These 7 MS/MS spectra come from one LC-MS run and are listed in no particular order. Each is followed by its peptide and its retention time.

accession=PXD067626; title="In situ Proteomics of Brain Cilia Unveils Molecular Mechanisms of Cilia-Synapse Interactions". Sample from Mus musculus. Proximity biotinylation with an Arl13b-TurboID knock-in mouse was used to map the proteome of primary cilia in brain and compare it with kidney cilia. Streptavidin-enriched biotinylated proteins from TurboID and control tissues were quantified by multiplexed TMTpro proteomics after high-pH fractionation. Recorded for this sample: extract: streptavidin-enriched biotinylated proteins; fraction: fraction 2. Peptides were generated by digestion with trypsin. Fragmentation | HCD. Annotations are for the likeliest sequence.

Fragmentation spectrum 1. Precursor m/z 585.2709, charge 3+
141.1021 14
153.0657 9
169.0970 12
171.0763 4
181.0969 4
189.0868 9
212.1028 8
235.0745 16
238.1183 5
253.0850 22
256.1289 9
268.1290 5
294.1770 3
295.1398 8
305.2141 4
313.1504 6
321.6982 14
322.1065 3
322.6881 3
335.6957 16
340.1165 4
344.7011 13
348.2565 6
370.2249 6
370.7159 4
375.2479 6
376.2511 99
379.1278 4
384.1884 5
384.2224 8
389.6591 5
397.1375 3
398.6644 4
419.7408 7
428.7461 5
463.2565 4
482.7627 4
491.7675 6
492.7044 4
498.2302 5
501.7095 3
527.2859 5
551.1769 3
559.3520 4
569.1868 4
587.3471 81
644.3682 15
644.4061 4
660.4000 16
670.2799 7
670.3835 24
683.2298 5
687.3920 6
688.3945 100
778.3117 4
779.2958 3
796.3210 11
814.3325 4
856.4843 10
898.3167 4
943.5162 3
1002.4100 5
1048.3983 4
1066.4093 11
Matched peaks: y2 = 253.0850 | y3 = 340.1165 | y4 = 397.1375 | y6 = 569.1868 | y7 = 683.2298 | y10 = 898.3167 | y12 = 1066.4093 | b1 = 376.2511 | b3 = 587.3471 | b4 = 688.3945 | b6 = 856.4843 | b7 = 943.5162 | y2-64 = 189.0868 | y2-18 = 235.0745 | y3-18 = 322.1065 | y4-18 = 379.1278 | y6-18 = 551.1769 | y12-64 = 1002.4100 | y12-18 = 1048.3983 | b4-18 = 670.3835 | a1 = 348.2565 | a3 = 559.3520 | a4 = 660.4000 | internal-PA-28 = 141.1021 | internal-PA = 169.0970 | internal-PN = 212.1028 | internal-PAS-18 = 238.1183 | internal-PAS = 256.1289 | internal-PNT-18 = 295.1398 | internal-PNT = 313.1504 | internal-NTPA = 384.1884 | internal-PASGAN = 498.2302 | cleaved tag = 305.2141
Assignment: [+304.2071]-APNTPASGANGDGSM[+15.9949]S
Match confidence: 99%
Runners-up: none close
RT (min): 16.0

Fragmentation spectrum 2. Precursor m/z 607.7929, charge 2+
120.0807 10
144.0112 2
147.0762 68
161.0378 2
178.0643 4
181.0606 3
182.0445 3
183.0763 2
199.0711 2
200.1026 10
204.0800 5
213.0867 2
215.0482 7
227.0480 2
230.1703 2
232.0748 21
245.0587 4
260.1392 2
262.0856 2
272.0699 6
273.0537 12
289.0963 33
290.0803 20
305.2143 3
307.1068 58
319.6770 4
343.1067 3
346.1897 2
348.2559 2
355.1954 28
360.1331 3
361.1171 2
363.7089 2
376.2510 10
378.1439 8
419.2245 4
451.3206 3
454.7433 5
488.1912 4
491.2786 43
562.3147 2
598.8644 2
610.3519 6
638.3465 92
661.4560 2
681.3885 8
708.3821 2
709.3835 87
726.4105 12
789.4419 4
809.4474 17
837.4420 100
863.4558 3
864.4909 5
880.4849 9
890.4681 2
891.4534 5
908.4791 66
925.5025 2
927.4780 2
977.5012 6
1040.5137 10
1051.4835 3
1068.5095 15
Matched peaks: y1 = 147.0762 | y2 = 307.1068 | y3 = 378.1439 | b1 = 376.2510 | b2 = 491.2786 | b3 = 638.3465 | b4 = 709.3835 | b5 = 837.4420 | b6 = 908.4791 | b7 = 1068.5095 | y2-18 = 289.0963 | y2-17 = 290.0803 | y3-18 = 360.1331 | y3-17 = 361.1171 | y4-18 = 488.1912 | b6-18 = 890.4681 | b6-17 = 891.4534 | b7-17 = 1051.4835 | a1 = 348.2559 | a3 = 610.3519 | a4 = 681.3885 | a5 = 809.4474 | a6 = 880.4849 | a7 = 1040.5137 | internal-AQ = 200.1026 | internal-AC[+57.0215]-28 = 204.0800 | internal-AC[+57.0215] = 232.0748 | imm. F = 120.0807 | cleaved tag = 305.2143
Assignment: [+304.2071]-ADFAQAC[+57.0215]Q
Match confidence: 99%
Runners-up: none close
RT (min): 31.0

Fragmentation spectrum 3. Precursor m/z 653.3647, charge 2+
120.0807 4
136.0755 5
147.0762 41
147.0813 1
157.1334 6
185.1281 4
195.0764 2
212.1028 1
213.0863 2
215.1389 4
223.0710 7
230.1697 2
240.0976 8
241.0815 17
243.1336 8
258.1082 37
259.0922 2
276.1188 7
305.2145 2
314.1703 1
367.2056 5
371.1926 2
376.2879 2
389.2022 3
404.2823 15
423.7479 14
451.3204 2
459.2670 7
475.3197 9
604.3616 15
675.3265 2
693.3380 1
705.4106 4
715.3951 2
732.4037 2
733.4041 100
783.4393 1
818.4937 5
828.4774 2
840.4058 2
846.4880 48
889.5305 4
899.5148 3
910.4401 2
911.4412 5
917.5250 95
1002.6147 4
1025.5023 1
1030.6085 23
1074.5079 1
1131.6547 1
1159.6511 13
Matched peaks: y1 = 147.0762 | y2 = 276.1188 | y3 = 389.2022 | b1 = 404.2823 | b2 = 475.3197 | b3 = 604.3616 | b4 = 733.4041 | b5 = 846.4880 | b6 = 917.5250 | b7 = 1030.6085 | b8 = 1159.6511 | y2-18 = 258.1082 | y2-17 = 259.0922 | y3-18 = 371.1926 | b4-18 = 715.3951 | b5-18 = 828.4774 | b6-18 = 899.5148 | a1 = 376.2879 | a4 = 705.4106 | a5 = 818.4937 | a6 = 889.5305 | a7 = 1002.6147 | a8 = 1131.6547 | internal-LA-28 = 157.1334 | internal-LA = 185.1281 | internal-EL-28 = 215.1389 | internal-EL = 243.1336 | internal-ELA = 314.1703 | cleaved tag = 305.2145
Assignment: [+304.2071]-VAEELALEQ
Match confidence: 99%
Runners-up: none close
RT (min): 64.0

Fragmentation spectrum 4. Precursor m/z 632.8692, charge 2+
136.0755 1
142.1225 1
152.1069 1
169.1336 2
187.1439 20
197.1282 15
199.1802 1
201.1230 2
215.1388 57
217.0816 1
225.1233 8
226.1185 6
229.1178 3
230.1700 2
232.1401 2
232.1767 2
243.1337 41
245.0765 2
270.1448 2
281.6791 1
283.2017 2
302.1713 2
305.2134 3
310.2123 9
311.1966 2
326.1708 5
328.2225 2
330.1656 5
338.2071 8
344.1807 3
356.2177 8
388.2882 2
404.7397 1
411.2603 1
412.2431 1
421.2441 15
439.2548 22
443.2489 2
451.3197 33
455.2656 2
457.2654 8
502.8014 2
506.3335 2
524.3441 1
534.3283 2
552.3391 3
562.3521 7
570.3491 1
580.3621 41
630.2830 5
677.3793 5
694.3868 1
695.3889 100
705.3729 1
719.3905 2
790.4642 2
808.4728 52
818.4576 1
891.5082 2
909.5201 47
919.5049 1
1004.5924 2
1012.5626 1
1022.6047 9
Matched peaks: y1 = 451.3197 | y2 = 580.3621 | y3 = 695.3889 | y4 = 808.4728 | y4(2+) = 404.7397 | y5 = 909.5201 | y5(2+) = 455.2656 | y6 = 1022.6047 | b2 = 243.1337 | b3 = 356.2177 | b4 = 457.2654 | b5 = 570.3491 | y2-18 = 562.3521 | y3-18 = 677.3793 | y4-18 = 790.4642 | y5-18 = 891.5082 | y6-18 = 1004.5924 | y6-18(2+) = 502.8014 | b2-18 = 225.1233 | b3-18 = 338.2071 | b4-18 = 439.2548 | b5-18 = 552.3391 | a2 = 215.1388 | a3 = 328.2225 | internal-LD-28 = 201.1230 | internal-DE-28 = 217.0816 | internal-LD = 229.1178 | internal-DE = 245.0765 | internal-TLD = 330.1656 | internal-LTLD = 443.2489 | cleaved tag = 305.2134
Assignment: ELLTLDEK[+304.2071]
Match confidence: 99%
Runners-up: none close
RT (min): 55.3

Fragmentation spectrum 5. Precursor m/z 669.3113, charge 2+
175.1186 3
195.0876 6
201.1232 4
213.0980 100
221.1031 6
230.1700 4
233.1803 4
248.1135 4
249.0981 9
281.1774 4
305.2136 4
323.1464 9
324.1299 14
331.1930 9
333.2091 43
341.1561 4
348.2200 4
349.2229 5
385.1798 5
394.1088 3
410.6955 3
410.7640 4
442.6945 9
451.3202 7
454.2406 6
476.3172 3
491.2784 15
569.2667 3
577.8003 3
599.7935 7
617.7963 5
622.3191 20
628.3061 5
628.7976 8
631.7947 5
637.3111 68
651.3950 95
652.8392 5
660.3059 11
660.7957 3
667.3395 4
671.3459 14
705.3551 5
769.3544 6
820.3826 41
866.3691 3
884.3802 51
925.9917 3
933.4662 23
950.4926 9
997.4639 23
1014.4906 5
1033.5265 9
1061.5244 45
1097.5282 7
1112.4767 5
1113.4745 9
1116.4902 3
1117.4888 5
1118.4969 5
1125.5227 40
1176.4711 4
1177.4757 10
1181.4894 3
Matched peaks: y2 = 213.0980 | y3 = 341.1561 | y4 = 454.2406 | y5 = 569.2667 | b2 = 491.2784 | b3 = 622.3191 | b4 = 769.3544 | b5 = 884.3802 | b6 = 997.4639 | b7 = 1125.5227 | b8(2+) = 631.7947 | y2-18 = 195.0876 | y3-18 = 323.1464 | y3-17 = 324.1299 | b4-64 = 705.3551 | b5-64 = 820.3826 | b5-18 = 866.3691 | b6-64 = 933.4662 | b7-64 = 1061.5244 | a7 = 1097.5282 | p-64(2+) = 637.3111 | p-18(2+) = 660.3059 | p-17(2+) = 660.7957 | internal-MM[+15.9949]D = 394.1088 | cleaved tag = 305.2136
Assignment: [+304.2071]-GEMM[+15.9949]DLQHG
Match confidence: 98%
Runners-up: none close
RT (min): 24.6

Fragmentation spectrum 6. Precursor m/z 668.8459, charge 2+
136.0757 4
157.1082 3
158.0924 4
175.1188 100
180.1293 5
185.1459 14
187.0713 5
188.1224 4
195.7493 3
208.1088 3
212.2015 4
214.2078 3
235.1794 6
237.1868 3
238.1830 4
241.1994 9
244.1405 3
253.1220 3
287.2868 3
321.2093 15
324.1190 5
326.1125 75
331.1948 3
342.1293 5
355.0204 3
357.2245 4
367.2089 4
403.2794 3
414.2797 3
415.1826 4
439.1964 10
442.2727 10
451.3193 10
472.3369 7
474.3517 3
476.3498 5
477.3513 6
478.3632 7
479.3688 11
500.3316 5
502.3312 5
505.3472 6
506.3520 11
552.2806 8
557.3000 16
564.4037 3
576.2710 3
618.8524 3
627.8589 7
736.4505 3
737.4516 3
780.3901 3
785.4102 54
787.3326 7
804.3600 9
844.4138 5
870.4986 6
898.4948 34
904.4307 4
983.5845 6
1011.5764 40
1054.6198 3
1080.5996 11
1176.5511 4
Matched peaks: y1 = 175.1188 | y2 = 326.1125 | y3 = 439.1964 | y4 = 552.2806 | y6 = 780.3901 | b1 = 442.2727 | b2 = 557.3000 | b4 = 785.4102 | b5 = 898.4948 | b6 = 1011.5764 | y1-18 = 157.1082 | y1-17 = 158.0924 | a1 = 414.2797 | a5 = 870.4986 | a6 = 983.5845
Assignment: [+304.2071]-HDLDLIC[+47.9847]R
Match confidence: 90%
Runners-up: none close
RT (min): 47.1

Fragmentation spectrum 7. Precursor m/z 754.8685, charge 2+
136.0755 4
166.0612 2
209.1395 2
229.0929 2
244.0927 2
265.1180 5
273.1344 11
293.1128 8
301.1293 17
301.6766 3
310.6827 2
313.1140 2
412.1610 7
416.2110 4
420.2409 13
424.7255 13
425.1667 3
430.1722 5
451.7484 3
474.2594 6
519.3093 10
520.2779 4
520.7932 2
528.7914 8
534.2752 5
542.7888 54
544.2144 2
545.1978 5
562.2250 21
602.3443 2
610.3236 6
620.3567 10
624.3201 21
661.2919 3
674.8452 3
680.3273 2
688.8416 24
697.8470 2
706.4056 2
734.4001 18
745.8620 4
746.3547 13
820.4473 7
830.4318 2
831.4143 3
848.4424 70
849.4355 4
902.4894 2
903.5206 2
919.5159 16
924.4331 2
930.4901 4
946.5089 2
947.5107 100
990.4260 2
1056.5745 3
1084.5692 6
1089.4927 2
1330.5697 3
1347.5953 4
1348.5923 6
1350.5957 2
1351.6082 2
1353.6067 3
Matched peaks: y3 = 425.1667 | y4 = 562.2250 | y5 = 661.2919 | y8 = 990.4260 | y9 = 1089.4927 | b1 = 420.2409 | b2 = 519.3093 | b3 = 620.3567 | b4 = 734.4001 | b5 = 848.4424 | b6 = 947.5107 | b7 = 1084.5692 | b7(2+) = 542.7888 | b8(2+) = 624.3201 | b9(2+) = 688.8416 | y2-18 = 244.0927 | y4-18 = 544.2144 | y4-17 = 545.1978 | b3-18 = 602.3443 | b5-18 = 830.4318 | b5-17 = 831.4143 | b6-17 = 930.4901 | b7-17(2+) = 534.2752 | b9-17(2+) = 680.3273 | a4 = 706.4056 | a5 = 820.4473 | a6 = 919.5159 | a7 = 1056.5745 | p-18(2+) = 745.8620 | p-17(2+) = 746.3547 | internal-NN = 229.0929 | internal-YE-28 = 265.1180 | internal-HY-28 = 273.1344 | internal-YE = 293.1128 | internal-HY = 301.1293 | internal-HYE-18 = 412.1610 | internal-HYE = 430.1722 | imm. Y = 136.0755
Assignment: [+304.2071]-DVTNNVHYEN
Match confidence: 99%
Runners-up: none close
RT (min): 23.8